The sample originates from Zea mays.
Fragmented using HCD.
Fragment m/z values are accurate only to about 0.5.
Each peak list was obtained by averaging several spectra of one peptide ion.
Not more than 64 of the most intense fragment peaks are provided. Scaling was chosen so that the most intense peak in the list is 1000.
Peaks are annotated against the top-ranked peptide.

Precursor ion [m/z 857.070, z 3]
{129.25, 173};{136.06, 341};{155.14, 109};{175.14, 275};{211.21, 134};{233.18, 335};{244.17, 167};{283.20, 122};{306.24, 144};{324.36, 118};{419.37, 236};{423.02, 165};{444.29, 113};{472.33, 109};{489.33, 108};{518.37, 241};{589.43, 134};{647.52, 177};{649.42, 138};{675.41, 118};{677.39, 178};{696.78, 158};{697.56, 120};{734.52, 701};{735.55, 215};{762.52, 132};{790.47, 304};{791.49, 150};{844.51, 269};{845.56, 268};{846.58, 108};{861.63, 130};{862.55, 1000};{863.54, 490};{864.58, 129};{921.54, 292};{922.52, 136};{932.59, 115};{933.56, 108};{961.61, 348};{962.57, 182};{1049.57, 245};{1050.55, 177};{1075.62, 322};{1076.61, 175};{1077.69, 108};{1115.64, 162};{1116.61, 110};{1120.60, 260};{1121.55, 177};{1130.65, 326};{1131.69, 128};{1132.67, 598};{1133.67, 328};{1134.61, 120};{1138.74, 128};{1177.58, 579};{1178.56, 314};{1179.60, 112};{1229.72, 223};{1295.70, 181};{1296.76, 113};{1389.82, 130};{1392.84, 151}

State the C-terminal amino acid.
The residue is arginine (R).

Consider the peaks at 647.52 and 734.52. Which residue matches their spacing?
It works out to 87.00, which fits serine (S) (residue mass 87.03).

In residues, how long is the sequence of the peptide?
Number of residues: 22.

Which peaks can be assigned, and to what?
y1	175.14
y2	306.24
y3	419.37
y4	518.37
y5	647.52
y5^2	324.36
y6	734.52
y7	862.55
y8	961.61
y9	1075.62
y10	1132.67
y11	1295.70
y12	1392.84
b5	677.39
b6	790.47
b7	921.54
b8	1049.57
b9	1120.60
b10	1177.58
b10^2	589.43
y7-18	844.51
y10-17	1115.64
a2	283.20
Imm-Y	136.06
y6 isotope	735.55
b6 isotope	791.49
y7 isotope	863.54
b7 isotope	922.52
y8 isotope	962.57
b8 isotope	1050.55
y9 isotope	1076.61
y10-17 isotope	1116.61
b9 isotope	1121.55
y10 isotope	1133.67
b10 isotope	1178.56
y11 isotope	1296.76

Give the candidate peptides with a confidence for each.
1) YFNDHLMQAGPYGNVQSEVLMR: 99%

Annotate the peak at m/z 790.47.
The identity of the m/z 790.47 peak is b6: the first 6 residues (YFNDHL), charge 1+.

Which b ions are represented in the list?
b5, b6, b7, b8, b9 and b10.

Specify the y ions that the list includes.
y1, y2, y3, y4, y5, y6, y7, y8, y9, y10, y11 and y12.

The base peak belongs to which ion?
The peak at m/z 862.55 is assigned to y7, which represents the last 7 residues (QSEVLMR), charge 1+.